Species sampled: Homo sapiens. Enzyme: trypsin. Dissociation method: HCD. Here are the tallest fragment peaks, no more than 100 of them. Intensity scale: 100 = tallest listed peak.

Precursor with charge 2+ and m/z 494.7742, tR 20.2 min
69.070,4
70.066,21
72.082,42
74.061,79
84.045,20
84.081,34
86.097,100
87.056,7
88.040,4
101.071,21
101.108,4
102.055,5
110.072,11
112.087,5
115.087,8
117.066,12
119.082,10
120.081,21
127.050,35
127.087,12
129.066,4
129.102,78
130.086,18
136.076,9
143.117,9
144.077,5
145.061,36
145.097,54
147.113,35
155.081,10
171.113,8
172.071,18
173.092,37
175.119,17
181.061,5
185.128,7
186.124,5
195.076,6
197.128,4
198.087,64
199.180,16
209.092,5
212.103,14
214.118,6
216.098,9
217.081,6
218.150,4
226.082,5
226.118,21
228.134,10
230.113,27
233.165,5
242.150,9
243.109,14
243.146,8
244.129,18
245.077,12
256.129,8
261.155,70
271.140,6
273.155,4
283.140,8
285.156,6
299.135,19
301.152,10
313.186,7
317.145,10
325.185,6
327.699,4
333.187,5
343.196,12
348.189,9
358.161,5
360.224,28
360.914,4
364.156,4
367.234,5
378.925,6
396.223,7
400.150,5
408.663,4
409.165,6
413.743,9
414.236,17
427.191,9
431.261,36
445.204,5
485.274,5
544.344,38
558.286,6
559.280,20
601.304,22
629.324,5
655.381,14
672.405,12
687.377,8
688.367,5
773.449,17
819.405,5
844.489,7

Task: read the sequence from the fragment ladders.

Charge 2+ and m/z 494.7742 put the neutral mass of the precursor at 987.534 Da.

With water plus a proton (19.018) as the starting point, the y ladder from the C-terminus reads:
y1 147.113: +128.095 = K
y2 261.155: +114.042 = N
y3 360.224: +99.069 = V
y4 431.261: +71.037 = A
y5 544.344: +113.083 = L/I
y6 672.405: +128.061 = Q
y7 773.449: +101.044 = T
y8 844.489: +71.040 = A
Gap between the last y ion and the whole peptide (MH+): 144.05 = a gap that may be G + S (this step gives no order)

b-ion ladder, read starting at the N-terminus, from a single proton (1.007):
b ion 145.061: +144.054 = a gap that may be G + S (this step gives no order)
b ion 216.098: +71.037 = A
b ion 317.145: +101.047 = T
b ion 445.204: +128.059 = Q
b ion 558.286: +113.082 = L/I
b ion 629.324: +71.038 = A
From the last b ion up to MH+ less water: 341.21 = an unassigned stretch

Sequence with mass gaps: <144.054>ATQLAVNK. L = Leu or Ile.

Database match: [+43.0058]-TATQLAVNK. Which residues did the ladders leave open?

144.054: [+43.0058]-T, 144.053 by calculation
The peptide's calculated mass is 987.535 Da.

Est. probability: 0.99
Annotation: 72.082 is immonium V | 74.061 is immonium T | 84.045 is immonium Q-NH3 | 84.081 is immonium K-NH3 | 86.097 is immonium L/I | 87.056 is immonium N | 101.071 is immonium Q | 101.108 is immonium K | 117.066 is a1 | 129.102 is y1-H2O | 130.086 is y1-NH3 | 143.117 is internal AV-CO | 145.061 is b1 | 145.097 is internal AT-CO | 147.113 is y1 | 155.081 is internal AT-H2O | 171.113 is internal AV | 173.092 is internal AT | 185.128 is internal LA | 186.124 is internal VN-CO | 198.087 is b2-H2O | 212.103 is internal TQ-H2O | 214.118 is internal VN | 216.098 is b2 | 230.113 is internal TQ | 242.150 is internal QL | 243.146 is y2-H2O | 244.129 is y2-NH3 | 261.155 is y2 | 283.140 is internal ATQ-H2O | 285.156 is internal AVN | 299.135 is b3-H2O | 301.152 is internal ATQ | 313.186 is internal QLA | 317.145 is b3 | 343.196 is y3-NH3 | 360.224 is y3 | 413.743 is y8-H2O²⁺ | 414.236 is y4-NH3 | 427.191 is b4-H2O | 431.261 is y4 | 445.204 is b4 | 544.344 is y5 | 558.286 is b5 | 629.324 is b6 | 655.381 is y6-NH3 | 672.405 is y6 | 773.449 is y7 | 844.489 is y8